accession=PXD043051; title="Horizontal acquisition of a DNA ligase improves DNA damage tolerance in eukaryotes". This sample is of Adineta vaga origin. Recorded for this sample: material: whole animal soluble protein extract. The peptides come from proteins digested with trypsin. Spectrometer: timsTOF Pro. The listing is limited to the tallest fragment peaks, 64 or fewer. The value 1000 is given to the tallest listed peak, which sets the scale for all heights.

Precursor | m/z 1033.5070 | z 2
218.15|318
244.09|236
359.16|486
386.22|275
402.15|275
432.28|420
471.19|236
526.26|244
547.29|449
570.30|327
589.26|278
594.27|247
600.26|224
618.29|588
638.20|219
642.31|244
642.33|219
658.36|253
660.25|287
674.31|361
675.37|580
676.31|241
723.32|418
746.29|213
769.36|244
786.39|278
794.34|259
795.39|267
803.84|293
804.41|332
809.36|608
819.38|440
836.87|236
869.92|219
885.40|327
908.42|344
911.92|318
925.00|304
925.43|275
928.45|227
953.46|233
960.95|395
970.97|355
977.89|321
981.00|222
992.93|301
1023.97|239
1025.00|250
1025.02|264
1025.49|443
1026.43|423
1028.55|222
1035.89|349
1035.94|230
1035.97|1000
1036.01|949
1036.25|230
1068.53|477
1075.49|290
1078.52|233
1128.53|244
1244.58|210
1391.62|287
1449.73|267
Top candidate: KENTGSGPNIYTENETIAK (fairly high, 90%)
Calculated mass: 2064.9964 Da | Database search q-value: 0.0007 | Source protein: Uncharacterized protein (EDS130_LOCUS4193, A0A814E5V2) | Protein positions: 211-229 | Observed mass: 2064.999 Da | Residues the ladder does not order: K1-S6, P8-N9, Y11-T12, N14-E15, T16-I17, A18-K19
Fragment annotation: y2 218.15; y4 432.28; y6 675.37; y7 804.41; y9 1068.53; y13 1449.73; b7 674.31; b9 885.40; b13 1391.62; y7-18 786.39; y18-17(2+) 960.95; b6-17 600.26; b12-18 1244.58; b15-17(2+) 809.36; p-17(2+) 1025.00; p-17(2+) iso1 1025.49